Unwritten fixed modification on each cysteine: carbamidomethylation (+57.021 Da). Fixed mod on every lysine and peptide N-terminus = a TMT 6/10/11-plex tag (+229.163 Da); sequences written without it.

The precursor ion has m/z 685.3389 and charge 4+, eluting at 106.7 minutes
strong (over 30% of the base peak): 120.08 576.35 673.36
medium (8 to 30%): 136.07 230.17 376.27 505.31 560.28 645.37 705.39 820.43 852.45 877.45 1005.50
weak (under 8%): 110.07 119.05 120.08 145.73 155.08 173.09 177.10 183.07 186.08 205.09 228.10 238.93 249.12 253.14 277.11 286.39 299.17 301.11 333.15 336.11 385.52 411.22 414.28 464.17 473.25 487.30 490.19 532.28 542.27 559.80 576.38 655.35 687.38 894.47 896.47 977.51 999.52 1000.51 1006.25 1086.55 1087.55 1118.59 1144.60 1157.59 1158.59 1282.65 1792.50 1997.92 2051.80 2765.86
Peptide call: GGESIFGQLYGDQASFFEAEK
Match probability: 0.99
Other candidates: none
Bond coverage: 15 of 20 | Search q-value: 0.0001 | Protein: Peptidyl-prolyl cis-trans isomerase-like 4 (Ppil4, Q9CXG3) | Residues: 62-82 | Precursor neutral mass: 2737.326 Da | Order taken from the database: G1-E3, Y10-Q13
Interpreted peaks: 120.08 [imm. F] | 136.07 [imm. Y] | 177.10 [internal FG-CO] | 186.08 [internal GQ] | 205.09 [internal FG] | 230.17 [intact tag] | 249.12 [internal FE-CO] | 277.11 [internal FE] | 299.17 [internal GQL] | 301.11 [internal GDQ] | 333.15 [internal FGQ] | 336.11 [internal YGD] | 376.27 [y1+] | 464.17 [internal YGDQ] | 473.25 [b3+] | 487.30 [y2-H2O+] | 505.31 [y2+] | 532.28 [a4+] | 542.27 [b4-H2O+] | 560.28 [b4+] | 576.35 [y3+] | 645.37 [a5+] | 655.35 [b5-H2O+] | 673.36 [b5+] | 687.38 [y4-H2O+] | 705.39 [y4+] | 820.43 [b6+] | 852.45 [y5+] | 877.45 [b7+] | 977.51 [a8+] | 999.52 [y6+] | 1005.50 [b8+] | 1086.55 [y7+] | 1118.59 [b9+] | 1157.59 [y8+] | 1158.59 [y8+ isotope]

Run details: Taxonomy: Mus musculus. Experimental condition: run type: fraction series; material: striatum; mixed conditions: vehicle + L-dopa and sitagliptin + L-dopa; fraction: fraction 01. For digestion, trypsin was used. Mass spectrometer Orbitrap Exploris 240, fragmentation HCD.